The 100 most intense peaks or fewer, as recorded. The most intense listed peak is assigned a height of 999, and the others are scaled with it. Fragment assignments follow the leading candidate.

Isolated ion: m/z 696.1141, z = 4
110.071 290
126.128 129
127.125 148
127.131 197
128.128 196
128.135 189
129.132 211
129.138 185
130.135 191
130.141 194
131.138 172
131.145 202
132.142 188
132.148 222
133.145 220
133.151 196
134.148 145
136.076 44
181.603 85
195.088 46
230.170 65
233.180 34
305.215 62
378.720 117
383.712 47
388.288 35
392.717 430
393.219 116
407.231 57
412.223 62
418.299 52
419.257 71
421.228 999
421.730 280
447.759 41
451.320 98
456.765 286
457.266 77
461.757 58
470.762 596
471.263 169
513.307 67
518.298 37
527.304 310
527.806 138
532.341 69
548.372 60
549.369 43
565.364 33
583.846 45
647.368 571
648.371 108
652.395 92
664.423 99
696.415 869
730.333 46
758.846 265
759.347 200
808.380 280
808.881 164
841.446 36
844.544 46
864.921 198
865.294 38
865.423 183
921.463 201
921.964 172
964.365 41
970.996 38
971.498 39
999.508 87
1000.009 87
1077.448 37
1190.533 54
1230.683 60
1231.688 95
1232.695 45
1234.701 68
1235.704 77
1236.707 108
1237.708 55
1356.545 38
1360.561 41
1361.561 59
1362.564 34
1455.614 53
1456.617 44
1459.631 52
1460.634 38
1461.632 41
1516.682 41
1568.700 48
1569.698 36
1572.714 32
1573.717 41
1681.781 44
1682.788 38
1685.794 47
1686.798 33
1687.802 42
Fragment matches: 110.071 is imm. H, 126.128 is reporter ion, 127.125 is reporter ion, 127.131 is reporter ion, 128.128 is reporter ion, 128.135 is reporter ion, 129.132 is reporter ion, 129.138 is reporter ion, 130.135 is reporter ion, 130.141 is reporter ion, 131.138 is reporter ion, 131.145 is reporter ion, 132.142 is reporter ion, 132.148 is reporter ion, 133.145 is reporter ion, 133.151 is reporter ion, 134.148 is reporter ion, 136.076 is imm. Y, 195.088 is internal HG, 305.215 is whole tag, 383.712 is b4-18^2, 392.717 is b4^2, 393.219 is b4^2 13C, 412.223 is b5-18^2, 419.257 is b1, 421.228 is b5^2, 421.730 is b5^2 13C, 451.320 is y1, 461.757 is b6-18^2, 470.762 is b6^2, 471.263 is b6^2 13C, 518.298 is b7-18^2, 527.304 is b7^2, 527.806 is b7^2 13C, 532.341 is b2, 565.364 is y2, 583.846 is b8^2, 647.368 is b3, 648.371 is b3 13C, 652.395 is y3, 730.333 is y10^2, 758.846 is y11^2, 759.347 is y11^2 13C, 808.380 is y12^2, 808.881 is y12^2 13C, 841.446 is b5, 864.921 is y13^2, 865.423 is y13^2 13C, 921.463 is y14^2, 921.964 is y14^2 13C, 970.996 is y15^2, 971.498 is y15^2 13C, 999.508 is y16^2, 1000.009 is y16^2 13C, 1516.682 is y11
Best match: (tmtpro)-NLDHGVLLVGYGYEGTDSNK(tmtpro) + a sodium ion in place of a proton (+21.982 Da) (site open) (very likely, 90%)
Neutral mass: 2780.427 Da

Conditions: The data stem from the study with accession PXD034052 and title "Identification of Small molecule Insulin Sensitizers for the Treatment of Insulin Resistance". The specimen is from Mus musculus. The study develops a luminescence-based high-throughput assay for GLUT4 translocation and identifies a small-molecule insulin sensitizer that acts through Unc119 proteins, independently of PPAR. Proteomics samples were TMTpro 16-plex labelled, pooled and fractionated, so each run holds a mix of conditions. The sample: multiplex: pooled TMTpro-16plex channels of mixed experimental conditions. Protease: trypsin. Fragmentation: HCD; instrument: Orbitrap Eclipse.